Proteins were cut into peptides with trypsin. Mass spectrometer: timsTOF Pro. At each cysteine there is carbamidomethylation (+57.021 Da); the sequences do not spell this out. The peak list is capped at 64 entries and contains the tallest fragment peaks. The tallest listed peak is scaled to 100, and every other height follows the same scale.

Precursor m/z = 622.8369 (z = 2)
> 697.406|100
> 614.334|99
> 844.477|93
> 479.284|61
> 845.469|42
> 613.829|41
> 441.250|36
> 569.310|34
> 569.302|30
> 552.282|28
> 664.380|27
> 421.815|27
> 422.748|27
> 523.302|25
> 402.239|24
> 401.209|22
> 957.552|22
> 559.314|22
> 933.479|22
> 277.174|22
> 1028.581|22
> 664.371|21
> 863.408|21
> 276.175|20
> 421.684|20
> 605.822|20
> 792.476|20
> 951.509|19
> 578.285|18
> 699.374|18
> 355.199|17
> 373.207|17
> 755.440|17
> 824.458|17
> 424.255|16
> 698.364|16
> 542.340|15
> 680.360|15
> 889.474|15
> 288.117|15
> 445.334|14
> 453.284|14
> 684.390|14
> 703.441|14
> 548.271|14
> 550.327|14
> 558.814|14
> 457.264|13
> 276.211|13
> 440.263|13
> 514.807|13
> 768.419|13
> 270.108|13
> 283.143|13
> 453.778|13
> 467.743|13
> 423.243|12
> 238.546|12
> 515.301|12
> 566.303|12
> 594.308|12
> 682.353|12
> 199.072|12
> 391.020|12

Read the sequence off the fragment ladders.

Converting the precursor at m/z 622.8369 (2+) to neutral mass gives 1243.659 Da.

Starting from water plus a proton (19.018), the y series reads from the C-terminus:
y(n) 441.250: +422.232 = a gap, left open
y(n) 569.310: +128.060 = Q
y(n) 697.406: +128.096 = K
y(n) 844.477: +147.071 = F
y(n) 957.552: +113.075 = L/I
y(n) 1028.581: +71.029 = A
Interval from the last y ion to the full peptide (MH+): 216.09 = a gap (could be D + T, or E + S, in either order)

b-ion series, N-terminus onward, starting at 1.007 (a proton):
b(n) 288.117: +287.110 = a gap (could be T + W, in either order)
b(n) 401.209: +113.092 = L/I
b(n) 548.271: +147.062 = F
b(n) 951.509: +403.238 = a gap, left open
Delta mass, final b ion to full peptide (MH+ minus water): 275.15 = a gap (could be F + K, or F + Q, or K + M(+15.99), in either order)

From b 951.509, y 441.250 and the neutral mass: 147.09 = F

Reading, N- to C-terminus: <216.09>ALFKQF<275.15> (unresolved stretches are given as masses). Any L could be I.

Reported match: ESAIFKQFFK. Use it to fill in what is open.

216.09 Da is ES, whose residues add up to 216.075.
275.15 Da is FK, whose residues add up to 275.163.
Total: 1243.660 Da calculated, 1243.659 Da from the precursor.

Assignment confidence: high, 99%
Ions assigned:
y5: 697.406
prec-NH3^2: 614.334
y6: 844.477
y7^2: 479.284
prec-H2O^2: 613.829
y3: 441.250
y4: 569.310
y4-NH3: 552.282
b4: 401.209
y7: 957.552
b8-H2O: 933.479
y8: 1028.581
b8: 951.509
a4: 373.207
b3: 288.117
b5: 548.271
y8^2: 514.807
b3-H2O: 270.108
b8-NH3^2: 467.743
y3-H2O: 423.243
b2-H2O: 199.072